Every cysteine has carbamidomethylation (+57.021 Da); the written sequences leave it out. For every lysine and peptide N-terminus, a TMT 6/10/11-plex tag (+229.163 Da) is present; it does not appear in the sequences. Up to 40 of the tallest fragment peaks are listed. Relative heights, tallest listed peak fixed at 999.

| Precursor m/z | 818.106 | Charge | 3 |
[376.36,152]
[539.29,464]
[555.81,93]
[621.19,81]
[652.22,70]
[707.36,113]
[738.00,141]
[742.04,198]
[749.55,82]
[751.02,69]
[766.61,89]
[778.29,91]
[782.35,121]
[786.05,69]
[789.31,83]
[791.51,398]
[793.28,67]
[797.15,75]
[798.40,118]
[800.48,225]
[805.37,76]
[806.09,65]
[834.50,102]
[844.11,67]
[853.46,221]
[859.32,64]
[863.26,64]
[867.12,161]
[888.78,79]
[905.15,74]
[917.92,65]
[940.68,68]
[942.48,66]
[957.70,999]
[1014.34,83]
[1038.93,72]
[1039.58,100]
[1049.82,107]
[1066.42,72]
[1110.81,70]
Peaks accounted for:
- 376.36: y1 +K
- 539.29: y2 +Y
- 766.61: y4 +NI
- 853.46: y5 +S
- 1039.58: y7 +SV
- 834.50: b6
- 555.81: b8^2 +YL
- 621.19: b9^2 +M
- 707.36: b11^2 +DG
- 751.02: b12^2 +S
- 800.48: b13^2 +V
- 844.11: b14^2 +S
- 957.70: b16^2 +NI
- 1038.93: b17^2 +Y
- 742.04: b12-H2O^2
- 791.51: b13-H2O^2
Sequences that fit:
  VMGFGLYLMDGSVSNIYK	high
Monoisotopic mass: 2451.2948 Da
Backbone bonds with an ion: 9 of 17
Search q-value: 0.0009
Protein's organism: Homo sapiens

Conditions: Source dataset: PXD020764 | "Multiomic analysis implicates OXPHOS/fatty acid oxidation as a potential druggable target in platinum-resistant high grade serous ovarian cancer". Species sampled: Homo sapiens. Recorded for this sample: material: cells; health: high grade serous ovarian cancer; extract: acetyl-lysine peptide enrichment (acetylome); multiplexed conditions: cell line pairs (platinum-sensitive and resistant), carboplatin 8 h, 24 h or vehicle, plus bridge channel. Digestion was done with trypsin. Acquired on Orbitrap Fusion with CID. Fragments were measured at unit resolution, so match them within 0.5 m/z.